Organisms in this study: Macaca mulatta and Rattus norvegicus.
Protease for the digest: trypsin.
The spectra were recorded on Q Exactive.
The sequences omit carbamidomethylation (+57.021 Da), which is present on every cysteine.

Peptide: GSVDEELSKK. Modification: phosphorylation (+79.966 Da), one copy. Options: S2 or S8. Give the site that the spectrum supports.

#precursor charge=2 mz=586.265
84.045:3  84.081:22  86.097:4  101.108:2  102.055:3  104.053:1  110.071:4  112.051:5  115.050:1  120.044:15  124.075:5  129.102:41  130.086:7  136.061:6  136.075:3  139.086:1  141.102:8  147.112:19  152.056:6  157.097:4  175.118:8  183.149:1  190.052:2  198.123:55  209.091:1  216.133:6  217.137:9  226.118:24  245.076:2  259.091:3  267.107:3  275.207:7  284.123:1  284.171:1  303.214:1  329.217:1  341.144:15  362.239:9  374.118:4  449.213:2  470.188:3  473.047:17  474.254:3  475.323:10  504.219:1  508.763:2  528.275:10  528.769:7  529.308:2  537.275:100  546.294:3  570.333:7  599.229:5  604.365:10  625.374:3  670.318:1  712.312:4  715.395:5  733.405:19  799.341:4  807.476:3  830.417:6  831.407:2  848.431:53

Site = S2; peptide = GS(ph)VDEELSKK. Checked against y5 at 604.365, y6 at 733.405 and y7 at 848.431: S2 fits, no fit for S8.

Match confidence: near certain
What each peak is:
E-H2O immonium	84.045
K-NH3 immonium	84.081
L/I immonium	86.097
K immonium	101.108
E immonium	102.055
y1-H2O	129.102
y1-NH3	130.086
y1	147.112
SK-H2O internal	198.123
SK internal	216.133
b3-H3PO4	226.118
DE internal	245.076
EE internal	259.091
y2	275.207
LSK internal	329.217
b4-H3PO4	341.144
y3	362.239
DEE internal	374.118
b5-H3PO4	470.188
y8²⁺	474.254
y4	475.323
y9-H3PO4²⁺	508.763
parent-H3PO4²⁺	537.275
b6-H3PO4	599.229
y5	604.365
b7-H3PO4	712.312
y6-H2O	715.395
y6	733.405
b8-H3PO4	799.341
y7-H2O	830.417
y7-NH3	831.407
y7	848.431